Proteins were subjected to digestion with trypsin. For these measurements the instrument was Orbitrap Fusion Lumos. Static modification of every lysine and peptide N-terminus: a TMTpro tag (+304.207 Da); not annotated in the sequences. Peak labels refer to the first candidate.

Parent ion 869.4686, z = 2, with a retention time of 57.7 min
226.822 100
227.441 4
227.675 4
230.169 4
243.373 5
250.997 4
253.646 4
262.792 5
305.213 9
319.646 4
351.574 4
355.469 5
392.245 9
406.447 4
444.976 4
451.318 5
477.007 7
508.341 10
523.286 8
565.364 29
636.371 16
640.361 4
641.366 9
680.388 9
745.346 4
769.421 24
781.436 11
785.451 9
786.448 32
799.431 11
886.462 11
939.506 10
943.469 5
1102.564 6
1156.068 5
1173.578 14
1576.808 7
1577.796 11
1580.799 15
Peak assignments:
y1 451.32
y2 508.34
y3 565.36
y4 680.39
y5 781.44
y7 939.51
y8 1102.56
b1 392.25
b2 523.29
b3 636.37
b4 799.43
b5 886.46
b8 1173.58
intact tag 305.21
Best candidate: SMLYSATN[+0.9840]GGK
Est. probability: 99%
Other possibilities: none in contention
PTMs: deamidation on N8
Elemental formula: C63[13C]14H126N14[15N]4O24S
Calculated monoisotopic mass: 1736.9264 Da
Mass error: -2.2 ppm
Share of listed intensity explained: 36%
Bonds covered: 10 of 10
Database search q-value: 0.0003
From protein: Geranyltranstransferase (yqiD, Q6MR95)
Position in protein: 43-53
Organism: Bdellovibrio bacteriovorus